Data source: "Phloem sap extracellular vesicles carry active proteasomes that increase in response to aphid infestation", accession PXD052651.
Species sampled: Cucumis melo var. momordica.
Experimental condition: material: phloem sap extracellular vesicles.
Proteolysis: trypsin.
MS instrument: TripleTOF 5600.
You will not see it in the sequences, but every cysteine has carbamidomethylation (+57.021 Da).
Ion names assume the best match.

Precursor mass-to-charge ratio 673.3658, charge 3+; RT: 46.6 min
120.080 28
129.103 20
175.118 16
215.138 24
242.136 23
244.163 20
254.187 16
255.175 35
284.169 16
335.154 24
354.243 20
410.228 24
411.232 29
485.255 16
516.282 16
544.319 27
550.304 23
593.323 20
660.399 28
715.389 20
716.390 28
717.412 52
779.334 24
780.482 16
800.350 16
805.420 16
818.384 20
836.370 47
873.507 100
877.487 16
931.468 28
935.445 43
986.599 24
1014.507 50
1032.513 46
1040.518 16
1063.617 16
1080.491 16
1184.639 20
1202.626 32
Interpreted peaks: 660.399: y6 | 717.412: y7 +G | 873.507: y9 +GV | 986.599: y10 +I | 544.319: y11^2+ +T | 818.384: b7 | 931.468: b8 +L | 1032.513: b9 +T | 1202.626: b11 +IG | 129.103: y1-H2O | 1014.507: b9-H2O
Proposed peptides:
1) TRAWESSLTIGVGIEASIK	90%
Mods: none | Molecular formula: C89H148N24O29 | Theoretical neutral mass: 2017.0844 Da | Error: -4.4 ppm | Cleavages seen: 7 of 18 | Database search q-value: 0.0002 | Protein's organism: Cucumis melo